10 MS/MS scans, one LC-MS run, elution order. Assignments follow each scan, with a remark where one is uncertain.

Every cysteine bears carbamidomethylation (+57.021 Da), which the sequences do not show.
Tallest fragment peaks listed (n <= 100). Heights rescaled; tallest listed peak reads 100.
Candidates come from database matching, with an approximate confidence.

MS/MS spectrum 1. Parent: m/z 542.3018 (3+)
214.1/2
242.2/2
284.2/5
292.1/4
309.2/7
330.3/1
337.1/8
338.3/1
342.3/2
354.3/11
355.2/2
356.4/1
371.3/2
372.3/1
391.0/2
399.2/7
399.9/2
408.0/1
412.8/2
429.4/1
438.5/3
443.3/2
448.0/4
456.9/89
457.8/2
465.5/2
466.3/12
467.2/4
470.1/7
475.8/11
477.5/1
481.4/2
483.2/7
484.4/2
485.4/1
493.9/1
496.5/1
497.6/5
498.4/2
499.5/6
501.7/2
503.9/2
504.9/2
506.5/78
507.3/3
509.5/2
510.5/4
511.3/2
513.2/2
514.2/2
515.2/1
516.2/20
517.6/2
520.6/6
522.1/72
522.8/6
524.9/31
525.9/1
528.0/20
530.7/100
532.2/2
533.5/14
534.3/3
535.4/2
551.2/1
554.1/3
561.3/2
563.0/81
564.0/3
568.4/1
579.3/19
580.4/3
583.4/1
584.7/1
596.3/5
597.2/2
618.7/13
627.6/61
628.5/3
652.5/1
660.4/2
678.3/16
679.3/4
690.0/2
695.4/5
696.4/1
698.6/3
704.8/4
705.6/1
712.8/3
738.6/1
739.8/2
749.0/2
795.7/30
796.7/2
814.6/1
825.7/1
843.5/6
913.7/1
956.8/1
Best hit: EAK[+43.0058]ELVDNTPKPLK (confidence 0.70); or [+43.0058]-EAKELVDNTPKPLK (confidence 0.20)
Assignments (top candidate):
399.2: y7++
456.9: y8++
506.5: y9++
563.0: y10++
627.6: y11++
475.8: y12+++
522.1: b9++
354.3: b3-H2O
483.2: b4-H2O
596.3: b5-H2O
695.4: b6-H2O
618.7: y11-H2O++ or y11-NH3++
355.2: b3-H2O isotope
484.4: b4-H2O isotope
696.4: b6-H2O isotope

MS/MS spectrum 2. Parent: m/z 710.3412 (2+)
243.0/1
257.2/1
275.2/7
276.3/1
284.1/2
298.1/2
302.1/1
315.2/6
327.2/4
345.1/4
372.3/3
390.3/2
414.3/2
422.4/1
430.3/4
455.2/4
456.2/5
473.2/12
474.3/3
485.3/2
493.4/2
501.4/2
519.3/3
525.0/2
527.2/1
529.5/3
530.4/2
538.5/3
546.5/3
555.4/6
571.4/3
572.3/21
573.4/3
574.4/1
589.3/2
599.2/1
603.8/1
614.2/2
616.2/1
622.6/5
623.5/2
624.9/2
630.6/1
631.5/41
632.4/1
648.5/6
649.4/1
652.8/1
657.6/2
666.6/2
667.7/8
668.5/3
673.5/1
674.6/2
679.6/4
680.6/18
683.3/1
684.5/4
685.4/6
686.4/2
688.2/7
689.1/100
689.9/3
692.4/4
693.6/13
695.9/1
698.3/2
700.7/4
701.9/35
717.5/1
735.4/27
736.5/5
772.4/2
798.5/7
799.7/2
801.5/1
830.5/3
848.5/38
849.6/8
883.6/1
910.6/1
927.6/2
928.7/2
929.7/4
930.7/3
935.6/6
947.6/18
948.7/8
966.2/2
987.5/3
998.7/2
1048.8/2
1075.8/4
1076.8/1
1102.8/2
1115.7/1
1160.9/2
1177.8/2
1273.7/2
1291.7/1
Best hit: [+43.0058]-DWQVISEEDKK (confidence 0.75); or another sequence or form (confidence 0.25)
Assignments:
275.2: y2
519.3: y4
648.5: y5
735.4: y6
848.5: y7
947.6: y8
1075.8: y9
538.5: y9++
631.5: y10++
345.1: b2
473.2: b3
572.3: b4
685.4: b5
1273.7: b10
372.3: y3-H2O
501.4: y4-H2O
830.5: y7-H2O
929.7: y8-H2O
327.2: b2-H2O
455.2: b3-H2O
456.2: b3-NH3
555.4: b4-NH3
573.4: b4 isotope
649.4: y5 isotope
686.4: b5 isotope
736.5: y6 isotope
849.6: y7 isotope
930.7: y8-H2O isotope
948.7: y8 isotope
1076.8: y9 isotope

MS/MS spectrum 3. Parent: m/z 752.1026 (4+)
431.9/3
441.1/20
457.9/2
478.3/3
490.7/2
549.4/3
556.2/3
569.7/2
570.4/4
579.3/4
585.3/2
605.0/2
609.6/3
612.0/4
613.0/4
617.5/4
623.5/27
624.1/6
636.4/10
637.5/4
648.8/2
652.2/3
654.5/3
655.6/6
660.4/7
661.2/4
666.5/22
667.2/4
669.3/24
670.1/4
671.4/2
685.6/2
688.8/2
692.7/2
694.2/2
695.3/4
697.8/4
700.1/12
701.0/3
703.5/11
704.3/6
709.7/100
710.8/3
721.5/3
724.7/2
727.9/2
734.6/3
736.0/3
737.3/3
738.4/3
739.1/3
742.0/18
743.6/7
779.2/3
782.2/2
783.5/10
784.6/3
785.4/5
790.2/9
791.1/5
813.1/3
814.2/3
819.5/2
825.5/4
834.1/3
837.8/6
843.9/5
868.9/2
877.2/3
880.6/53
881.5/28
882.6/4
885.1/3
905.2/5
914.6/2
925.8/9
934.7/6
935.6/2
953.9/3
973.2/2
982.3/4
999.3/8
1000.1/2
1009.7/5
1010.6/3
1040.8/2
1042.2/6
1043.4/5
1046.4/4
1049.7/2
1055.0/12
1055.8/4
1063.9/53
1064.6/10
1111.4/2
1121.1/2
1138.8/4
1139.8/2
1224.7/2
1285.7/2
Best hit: [+43.0058]-GTRPDTNEEIERHSSDEEPFSALAFK (confidence 0.80); or another sequence or form (confidence 0.20)
Assignments:
478.3: y4
549.4: y5
636.4: y6
783.5: y7
880.6: y8
441.1: y8++
1009.7: y9
785.4: b7
1043.4: b9
790.2: b13++
623.5: b16+++
666.5: b17+++
1063.9: b18++
709.7: b18+++
742.0: b19+++
925.8: y16++ or b16-H2O++
637.5: y6 isotope
784.6: y7 isotope
881.5: y8 isotope
1010.6: y9 isotope

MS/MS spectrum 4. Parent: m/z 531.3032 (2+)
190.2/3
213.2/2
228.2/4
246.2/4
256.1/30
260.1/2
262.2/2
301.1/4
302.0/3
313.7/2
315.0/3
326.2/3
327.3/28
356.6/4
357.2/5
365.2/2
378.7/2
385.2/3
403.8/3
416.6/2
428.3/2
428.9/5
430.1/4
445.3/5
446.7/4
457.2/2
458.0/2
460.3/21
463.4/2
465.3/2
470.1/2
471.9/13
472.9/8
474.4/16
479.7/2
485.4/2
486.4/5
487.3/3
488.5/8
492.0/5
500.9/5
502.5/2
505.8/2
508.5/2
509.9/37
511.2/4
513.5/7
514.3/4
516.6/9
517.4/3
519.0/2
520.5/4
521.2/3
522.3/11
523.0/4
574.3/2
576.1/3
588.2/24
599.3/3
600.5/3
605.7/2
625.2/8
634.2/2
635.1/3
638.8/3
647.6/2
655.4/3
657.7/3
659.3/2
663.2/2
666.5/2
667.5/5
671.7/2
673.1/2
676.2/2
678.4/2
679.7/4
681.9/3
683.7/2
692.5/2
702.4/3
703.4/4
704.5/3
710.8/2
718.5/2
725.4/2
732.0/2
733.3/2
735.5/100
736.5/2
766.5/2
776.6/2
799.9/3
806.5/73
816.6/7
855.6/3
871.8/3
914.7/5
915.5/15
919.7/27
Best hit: [+43.0058]-VIAFNDIVK (confidence 0.85); or another sequence or form (confidence 0.15)
Modified residues: carbamylation on the N-terminus | Molecular formula: C49H80N12O14 | Calculated monoisotopic mass: 1060.5917 Da | Backbone bonds with an ion: 6 of 8 | Residues the ladder does not order: F4-D6
Assignments:
246.2: y2
735.5: y6
806.5: y7
919.7: y8
460.3: y8++
256.1: b2
327.3: b3
703.4: b6
816.6: b7
915.5: b8
474.4: y4 or b4
588.2: y5 or b5
522.3: p-H2O++
736.5: y6 isotope

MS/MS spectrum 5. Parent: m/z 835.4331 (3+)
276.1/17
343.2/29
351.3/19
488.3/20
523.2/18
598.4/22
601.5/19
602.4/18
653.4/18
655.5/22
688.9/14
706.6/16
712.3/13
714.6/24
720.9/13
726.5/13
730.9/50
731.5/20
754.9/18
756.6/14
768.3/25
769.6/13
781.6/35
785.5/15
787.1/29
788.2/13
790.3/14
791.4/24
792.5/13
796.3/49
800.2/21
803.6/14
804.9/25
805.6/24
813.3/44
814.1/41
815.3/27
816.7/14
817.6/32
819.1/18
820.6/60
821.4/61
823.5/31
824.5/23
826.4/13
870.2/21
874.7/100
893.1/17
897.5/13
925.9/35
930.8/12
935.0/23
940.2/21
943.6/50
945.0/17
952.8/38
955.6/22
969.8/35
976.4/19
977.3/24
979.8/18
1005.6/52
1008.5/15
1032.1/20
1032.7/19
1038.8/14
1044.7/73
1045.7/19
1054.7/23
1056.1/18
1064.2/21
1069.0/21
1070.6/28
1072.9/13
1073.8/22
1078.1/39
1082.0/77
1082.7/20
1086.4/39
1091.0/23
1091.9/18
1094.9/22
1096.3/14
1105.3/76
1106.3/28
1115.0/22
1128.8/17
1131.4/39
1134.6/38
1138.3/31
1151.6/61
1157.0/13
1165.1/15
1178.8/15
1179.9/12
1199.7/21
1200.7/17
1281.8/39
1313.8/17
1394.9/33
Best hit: [+43.0058]-TVVVGRGEQTENFTTQIIHFGK (confidence 0.80); or another sequence or form (confidence 0.20)
Assignments:
351.3: y3
488.3: y4
601.5: y5
714.6: y6
943.6: y8
1044.7: y9
653.4: y11++
925.9: y16++
1032.1: y18++
1082.0: y19++
1131.4: y20++
343.2: b3
655.5: b6
969.8: b9
1070.6: b10
1199.7: b11
1313.8: b12
730.9: b13++
781.6: b14++
952.8: b17++
1045.7: y9 isotope
1200.7: b11 isotope

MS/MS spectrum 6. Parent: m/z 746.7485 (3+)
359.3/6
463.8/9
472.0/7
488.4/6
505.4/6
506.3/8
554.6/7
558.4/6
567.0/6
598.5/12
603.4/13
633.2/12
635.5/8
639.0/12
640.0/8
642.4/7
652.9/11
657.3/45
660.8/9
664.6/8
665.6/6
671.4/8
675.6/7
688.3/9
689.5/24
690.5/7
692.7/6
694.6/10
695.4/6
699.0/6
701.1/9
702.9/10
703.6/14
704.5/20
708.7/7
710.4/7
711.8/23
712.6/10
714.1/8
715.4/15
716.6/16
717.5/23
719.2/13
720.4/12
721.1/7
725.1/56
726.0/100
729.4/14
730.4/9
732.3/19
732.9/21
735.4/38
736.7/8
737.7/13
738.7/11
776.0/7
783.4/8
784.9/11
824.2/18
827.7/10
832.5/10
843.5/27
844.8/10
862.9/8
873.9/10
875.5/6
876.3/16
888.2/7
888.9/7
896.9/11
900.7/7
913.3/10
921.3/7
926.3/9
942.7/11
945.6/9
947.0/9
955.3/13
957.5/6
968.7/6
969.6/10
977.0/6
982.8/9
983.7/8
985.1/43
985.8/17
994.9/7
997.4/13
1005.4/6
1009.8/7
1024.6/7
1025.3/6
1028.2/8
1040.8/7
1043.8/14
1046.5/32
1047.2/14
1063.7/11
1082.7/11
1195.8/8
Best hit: [+43.0058]-LLPGRMGGEQITVQNLEIVK (confidence 0.85); or another sequence or form (confidence 0.15)
Modified residues: carbamylation on the N-terminus | Molecular formula: C97H168N28O30S | Calculated monoisotopic mass: 2237.2202 Da | Backbone bonds with an ion: 10 of 19 | Residues the ladder does not order: L1-L2, P3-Q10, N15-L16
Assignments:
359.3: y3
488.4: y4
715.4: y6
843.5: y7
942.7: y8
1043.8: y9
985.1: y18++
657.3: y18+++
1082.7: b10
1195.8: b11
598.5: b11++
876.3: b16++
997.4: b18++
1046.5: b19++

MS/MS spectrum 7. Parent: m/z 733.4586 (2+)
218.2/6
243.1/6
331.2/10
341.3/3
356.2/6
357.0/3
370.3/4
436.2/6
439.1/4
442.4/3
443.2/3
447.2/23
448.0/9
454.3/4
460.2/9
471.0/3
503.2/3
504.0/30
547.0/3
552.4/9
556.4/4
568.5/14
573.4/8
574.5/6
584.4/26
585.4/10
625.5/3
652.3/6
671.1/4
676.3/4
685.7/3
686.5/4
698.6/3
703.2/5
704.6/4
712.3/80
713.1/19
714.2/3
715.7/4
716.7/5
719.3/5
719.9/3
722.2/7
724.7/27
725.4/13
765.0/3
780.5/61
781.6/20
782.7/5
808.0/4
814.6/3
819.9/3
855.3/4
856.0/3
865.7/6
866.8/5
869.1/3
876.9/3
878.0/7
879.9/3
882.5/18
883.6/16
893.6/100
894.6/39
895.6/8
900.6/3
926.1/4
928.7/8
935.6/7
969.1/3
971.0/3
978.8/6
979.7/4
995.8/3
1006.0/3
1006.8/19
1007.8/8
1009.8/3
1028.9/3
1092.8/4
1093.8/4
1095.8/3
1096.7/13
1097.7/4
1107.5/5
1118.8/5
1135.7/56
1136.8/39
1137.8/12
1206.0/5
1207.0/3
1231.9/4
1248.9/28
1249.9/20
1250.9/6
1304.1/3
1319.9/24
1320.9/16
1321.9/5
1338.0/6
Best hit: [+43.0058]-GLRTIPVILEIAK (confidence 0.75); or another sequence or form (confidence 0.25)
Assignments:
218.2: y2
331.2: y3
460.2: y4
573.4: y5
686.5: y6
882.5: y8
995.8: y9
1096.7: y10
370.3: b3
584.4: b5
780.5: b7
893.6: b8
504.0: b9++
1135.7: b10
568.5: b10++
1248.9: b11
1319.9: b12
454.3: b4-NH3
1118.8: b10-NH3
724.7: p-H2O++
585.4: b5 isotope
781.6: b7 isotope
894.6: b8 isotope
1097.7: y10 isotope
1136.8: b10 isotope
1249.9: b11 isotope
1320.9: b12 isotope

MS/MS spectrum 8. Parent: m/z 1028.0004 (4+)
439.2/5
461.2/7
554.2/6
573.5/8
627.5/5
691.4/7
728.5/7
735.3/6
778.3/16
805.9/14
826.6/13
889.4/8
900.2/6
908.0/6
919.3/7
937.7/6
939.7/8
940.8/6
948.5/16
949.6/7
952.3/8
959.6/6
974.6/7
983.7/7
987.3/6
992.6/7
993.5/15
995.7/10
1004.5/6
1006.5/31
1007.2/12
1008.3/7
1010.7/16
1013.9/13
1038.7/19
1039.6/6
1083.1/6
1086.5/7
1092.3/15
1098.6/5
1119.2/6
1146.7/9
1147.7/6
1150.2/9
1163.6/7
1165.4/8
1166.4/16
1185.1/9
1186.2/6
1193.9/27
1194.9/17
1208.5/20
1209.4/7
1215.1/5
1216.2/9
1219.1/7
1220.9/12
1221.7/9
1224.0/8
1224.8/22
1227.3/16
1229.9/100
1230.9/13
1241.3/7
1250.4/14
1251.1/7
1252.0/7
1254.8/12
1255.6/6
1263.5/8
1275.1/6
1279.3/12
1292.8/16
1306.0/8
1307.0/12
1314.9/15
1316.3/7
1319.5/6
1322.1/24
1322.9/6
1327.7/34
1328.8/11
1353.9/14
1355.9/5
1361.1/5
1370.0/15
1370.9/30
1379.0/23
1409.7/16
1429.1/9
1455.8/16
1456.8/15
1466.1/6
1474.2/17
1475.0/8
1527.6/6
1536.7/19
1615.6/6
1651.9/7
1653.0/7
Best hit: [+43.0058]-SLLRNPNTVSEVQELSESRFQPVYEQSGLSHDYEK (confidence 0.70); or another sequence or form (confidence 0.30)
Assignments:
439.2: y3
554.2: y4
691.4: y5
778.3: y6
948.5: y8
1163.6: y10
1292.8: y11
1455.8: y12
1651.9: y14
826.6: y14++
1150.2: y19++
1193.9: y20++
1250.4: y21++
1314.9: y22++
1379.0: y23++
995.7: y25+++
627.5: b5
939.7: b8
1038.7: b9
1254.8: b11
1353.9: b12
1092.3: b19++
1229.9: b21++
1327.7: b23++
1409.7: b24++
1474.2: b25++
1146.7: y10-NH3
1220.9: b21-H2O++
1010.7: a9
1536.7: y26++ or y13-H2O
940.8: b8 isotope
949.6: y8 isotope
1039.6: b9 isotope
1147.7: y10-NH3 isotope
1255.6: b11 isotope
1456.8: y12 isotope
1653.0: y14 isotope

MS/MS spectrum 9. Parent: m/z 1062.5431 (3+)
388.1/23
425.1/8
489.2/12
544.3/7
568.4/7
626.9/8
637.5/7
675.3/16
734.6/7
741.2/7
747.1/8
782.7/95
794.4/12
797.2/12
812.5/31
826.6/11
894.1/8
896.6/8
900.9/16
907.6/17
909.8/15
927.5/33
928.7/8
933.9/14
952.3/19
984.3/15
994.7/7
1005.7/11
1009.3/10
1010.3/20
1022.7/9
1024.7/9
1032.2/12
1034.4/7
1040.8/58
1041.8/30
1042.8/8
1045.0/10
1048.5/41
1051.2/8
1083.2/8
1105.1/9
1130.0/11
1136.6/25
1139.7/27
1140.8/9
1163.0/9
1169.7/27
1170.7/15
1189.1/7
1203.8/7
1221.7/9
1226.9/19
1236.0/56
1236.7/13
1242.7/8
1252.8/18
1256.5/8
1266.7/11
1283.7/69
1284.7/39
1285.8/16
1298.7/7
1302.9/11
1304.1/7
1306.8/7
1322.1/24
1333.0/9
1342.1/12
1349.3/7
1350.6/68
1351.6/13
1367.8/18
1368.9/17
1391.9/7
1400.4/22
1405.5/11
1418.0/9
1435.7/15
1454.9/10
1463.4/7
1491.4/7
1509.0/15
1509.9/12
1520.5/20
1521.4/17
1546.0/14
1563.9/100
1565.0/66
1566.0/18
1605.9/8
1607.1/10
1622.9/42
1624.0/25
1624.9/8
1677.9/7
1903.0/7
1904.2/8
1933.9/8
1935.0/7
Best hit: [+43.0058]-AMAAVGGDPDKINPEIPVDLVIDHSVQVDK (confidence 0.70); or another sequence or form (confidence 0.30)
Assignments:
675.3: y6
812.5: y7
927.5: y8
1040.8: y9
1139.7: y10
1252.8: y11
626.9: y11++
1367.8: y12
1563.9: y14
782.7: y14++
1903.0: y17
952.3: y17++
1009.3: y18++
1236.0: y22++
1322.1: y24++
1350.6: y25++
933.9: y26+++
1435.7: y27++
388.1: b4
544.3: b6
1169.7: b12
1283.7: b13
1622.9: b16
1933.9: b19
1256.5: b24++
1349.3: b26++
1520.5: b29++
794.4: y7-H2O
1022.7: y9-H2O
1226.9: y22-H2O++
1266.7: b13-NH3
1605.9: b16-NH3
900.9: y25+++ or b18-H2O++
1130.0: y20++ or b22++
928.7: y8 isotope
1041.8: y9 isotope
1140.8: y10 isotope
1170.7: b12 isotope
1284.7: b13 isotope
1368.9: y12 isotope
1565.0: y14 isotope
1624.0: b16 isotope
1935.0: b19 isotope

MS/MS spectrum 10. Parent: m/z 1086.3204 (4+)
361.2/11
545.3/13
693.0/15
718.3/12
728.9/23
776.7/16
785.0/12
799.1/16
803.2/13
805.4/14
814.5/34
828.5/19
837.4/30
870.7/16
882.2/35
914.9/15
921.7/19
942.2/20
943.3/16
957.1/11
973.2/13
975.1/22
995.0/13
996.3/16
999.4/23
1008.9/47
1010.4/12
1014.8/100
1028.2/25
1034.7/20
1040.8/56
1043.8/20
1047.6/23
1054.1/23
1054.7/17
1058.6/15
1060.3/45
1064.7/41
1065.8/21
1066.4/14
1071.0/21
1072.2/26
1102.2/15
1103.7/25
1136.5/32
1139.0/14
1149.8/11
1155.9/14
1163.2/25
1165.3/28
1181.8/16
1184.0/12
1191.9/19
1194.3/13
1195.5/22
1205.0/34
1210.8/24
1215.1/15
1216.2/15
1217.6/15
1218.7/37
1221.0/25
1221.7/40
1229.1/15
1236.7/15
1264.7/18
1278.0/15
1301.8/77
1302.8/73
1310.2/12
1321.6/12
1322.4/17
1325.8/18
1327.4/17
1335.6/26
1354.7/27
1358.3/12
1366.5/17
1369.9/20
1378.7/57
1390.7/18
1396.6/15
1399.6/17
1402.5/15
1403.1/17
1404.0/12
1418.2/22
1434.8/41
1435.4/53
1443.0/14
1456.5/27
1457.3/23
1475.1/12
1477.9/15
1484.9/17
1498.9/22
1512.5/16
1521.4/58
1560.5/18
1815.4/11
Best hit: NTPMLEAFREADNVLRQGVQGISDLIATPGLINLDFADVK at M+1 (confidence 0.55); or NTPMLEAFREADN[+0.9840]VLRQGVQGISDLIATPGLINLDFADVK (confidence 0.15); or N[+0.9840]TPMLEAFREADNVLRQGVQGISDLIATPGLINLDFADVK (confidence 0.10); or NTPMLEAFREADNVLRQ[+0.9840]GVQGISDLIATPGLINLDFADVK (confidence 0.05); or another sequence or form (confidence 0.15)
Assignments (top candidate):
361.2: y3
921.7: y8
1034.7: y9
1205.0: y11
1301.8: y12
776.7: b21+++
1221.0: b22++
814.5: b22+++
1321.6: b24++
1378.7: b25++
1434.8: b26++
957.1: b26+++
1560.5: b29-H2O++
1302.8: y12 isotope

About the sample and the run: Taxon: Bacillus subtilis subsp. subtilis str. 168. Experimental condition: strain: 168 trp+; material: cells; extract: Lys-C digest; method: LTQ Orbitrap Elite, CID. Fragmentation was done with CID. Low-resolution MS/MS; allow 0.5 m/z on fragment masses.